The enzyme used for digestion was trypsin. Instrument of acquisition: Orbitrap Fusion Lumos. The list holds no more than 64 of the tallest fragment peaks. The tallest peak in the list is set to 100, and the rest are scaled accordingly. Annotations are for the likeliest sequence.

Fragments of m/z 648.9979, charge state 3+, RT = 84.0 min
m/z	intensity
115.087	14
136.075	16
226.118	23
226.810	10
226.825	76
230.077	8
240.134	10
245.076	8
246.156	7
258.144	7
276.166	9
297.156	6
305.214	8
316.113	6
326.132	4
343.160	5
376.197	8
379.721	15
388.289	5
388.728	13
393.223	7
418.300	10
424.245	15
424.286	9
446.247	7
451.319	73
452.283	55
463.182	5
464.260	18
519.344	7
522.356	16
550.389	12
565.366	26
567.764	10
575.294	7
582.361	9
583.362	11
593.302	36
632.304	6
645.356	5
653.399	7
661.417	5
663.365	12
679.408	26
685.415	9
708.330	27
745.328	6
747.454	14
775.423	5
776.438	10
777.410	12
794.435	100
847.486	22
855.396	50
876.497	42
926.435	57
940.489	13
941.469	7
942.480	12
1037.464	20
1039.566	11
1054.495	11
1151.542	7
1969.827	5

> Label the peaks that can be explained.
- 246.156: y2 +AR
- 393.223: y3 +F
- 464.260: y4 +A
- 593.302: y5 +E
- 297.156: y5 2+
- 708.330: y6 +N[Deamidated]
- 855.396: y7 +F
- 926.435: y8 +A
- 1054.495: y9 +Q
- 1151.542: y10 +P
- 452.283: b1 +[TMTpro]-F
- 565.366: b2 +L
- 679.408: b3 +N
- 794.435: b4 +D
- 376.197: y3-NH3
- 446.247: y4-H2O
- 575.294: y5-H2O
- 1037.464: y9-NH3
- 567.764: y10-NH3 2+
- 777.410: b4-NH3
- 424.286: a1
- 226.118: internal PQ
- 230.077: internal ND
- 245.076: internal N[Deamidated]E
- 316.113: internal N[Deamidated]EA
- 343.160: internal LND
- 463.182: internal AFN[Deamidated]E
- 305.214: whole tag

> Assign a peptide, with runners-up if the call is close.
[TMTpro]-FLNDPQAFN[Deamidated]EAFAR
Certainty: firm, 99%